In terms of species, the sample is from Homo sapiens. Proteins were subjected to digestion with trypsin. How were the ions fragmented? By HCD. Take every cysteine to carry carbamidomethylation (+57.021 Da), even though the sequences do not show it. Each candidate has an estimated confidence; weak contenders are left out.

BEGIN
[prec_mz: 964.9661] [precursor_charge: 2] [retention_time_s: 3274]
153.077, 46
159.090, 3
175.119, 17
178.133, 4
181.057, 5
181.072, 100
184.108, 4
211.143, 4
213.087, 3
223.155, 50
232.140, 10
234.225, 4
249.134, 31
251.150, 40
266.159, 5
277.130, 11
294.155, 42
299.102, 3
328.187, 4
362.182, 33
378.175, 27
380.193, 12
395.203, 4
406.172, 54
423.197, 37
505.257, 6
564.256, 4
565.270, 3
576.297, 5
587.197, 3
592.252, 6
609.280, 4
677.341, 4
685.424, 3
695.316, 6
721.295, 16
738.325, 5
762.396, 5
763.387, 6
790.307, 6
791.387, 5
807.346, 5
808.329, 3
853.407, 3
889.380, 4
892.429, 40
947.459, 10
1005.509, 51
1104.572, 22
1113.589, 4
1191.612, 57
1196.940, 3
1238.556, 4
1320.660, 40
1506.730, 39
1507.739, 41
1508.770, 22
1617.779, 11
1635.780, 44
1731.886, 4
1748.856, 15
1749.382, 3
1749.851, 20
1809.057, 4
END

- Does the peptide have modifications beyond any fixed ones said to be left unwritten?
  Yes, it bears carbamylation on the N-terminus.

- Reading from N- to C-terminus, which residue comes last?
  Arginine, i.e. R.

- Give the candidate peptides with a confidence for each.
  1. (+43.01)-HIEWESVLTNTAGCLR (very high, 99%)

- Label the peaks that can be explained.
  a1 153.077 | immonium W 159.090 | y1 175.119 | b1 181.072 | a2 266.159 | b2 294.155 | a3 395.203 | b3 423.197 | y4 505.257 | y5 576.297 | b4 609.280 | y6 677.341 | b5 738.325 | y7 791.387 | b6-H2O 807.346 | y8 892.429 | y9 1005.509 | y10 1104.572 | y11 1191.612 | y12 1320.660 | y13 1506.730 | y13 iso1 1507.739 | y14-H2O 1617.779 | y14 1635.780 | y15 1748.856 | y15 iso1 1749.851

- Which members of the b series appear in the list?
  b1, b2, b3, b4 and b5.

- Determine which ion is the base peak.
  m/z 181.072 corresponds to b1, i.e. the first residue (H), charge 1+.

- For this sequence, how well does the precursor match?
  The calculated m/z comes out at 964.9678, for an error of -1.8 ppm.